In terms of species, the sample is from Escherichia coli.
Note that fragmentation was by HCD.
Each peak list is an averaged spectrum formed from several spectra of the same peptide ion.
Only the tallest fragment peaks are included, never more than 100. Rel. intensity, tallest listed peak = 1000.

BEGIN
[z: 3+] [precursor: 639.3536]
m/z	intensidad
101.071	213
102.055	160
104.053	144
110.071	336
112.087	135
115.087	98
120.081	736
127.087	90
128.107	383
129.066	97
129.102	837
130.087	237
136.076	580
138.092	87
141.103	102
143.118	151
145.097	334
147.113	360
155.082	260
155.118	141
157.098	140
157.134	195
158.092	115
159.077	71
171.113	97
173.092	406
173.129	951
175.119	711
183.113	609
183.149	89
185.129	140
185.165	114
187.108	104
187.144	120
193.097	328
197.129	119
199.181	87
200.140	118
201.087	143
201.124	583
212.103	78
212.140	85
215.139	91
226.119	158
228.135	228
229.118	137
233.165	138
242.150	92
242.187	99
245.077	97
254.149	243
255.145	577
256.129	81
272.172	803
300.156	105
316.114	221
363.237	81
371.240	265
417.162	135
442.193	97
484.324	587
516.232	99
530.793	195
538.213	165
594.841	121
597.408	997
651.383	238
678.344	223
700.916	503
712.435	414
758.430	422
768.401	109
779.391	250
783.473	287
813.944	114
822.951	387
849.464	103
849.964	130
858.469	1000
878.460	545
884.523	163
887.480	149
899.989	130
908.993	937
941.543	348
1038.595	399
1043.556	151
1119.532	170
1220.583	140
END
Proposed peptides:
1. VTAEDVLKPGTADILVPR, carrying a sodium ion in place of a proton (+21.982 Da) at an undetermined site, 99%
Source protein: DNA-directed RNA polymerase subunit beta' (rpoC, P0A8T7) | Protein positions: 843-860
Interpreted peaks: y1 = 175.119; y2 = 272.172; y3 = 371.240; y4 = 484.324; y5 = 597.408; y6 = 712.435; y7 = 783.473; y8 = 884.523; y9 = 941.543; y10 = 1038.595; y14 2+ = 758.430; y16 2+ = 858.469; y17 2+ = 908.993; b2 = 201.124; b5 = 538.213; b8 = 878.460; b16 2+ = 822.951; y1-NH3 = 158.092; y2-NH3 = 255.145; y16-H2O 2+ = 849.464; y16-NH3 2+ = 849.964; y17-H2O 2+ = 899.989; b2-H2O = 183.113; b3-H2O = 254.149; b16-H2O 2+ = 813.944; a2 = 173.129; int(PG-CO) = 127.087; int(TA-CO) = 145.097; int(PG) = 155.082; int(GT) = 159.077; int(TA) = 173.092; int(VP) = 197.129; int(AE) = 201.087; int(DI) = 229.118; int(LK) = 242.187; int(PGT) = 256.129; int(ADI) = 300.156; int(PGTAD) = 442.193; imm. E = 102.055; imm. R-NH3 = 112.087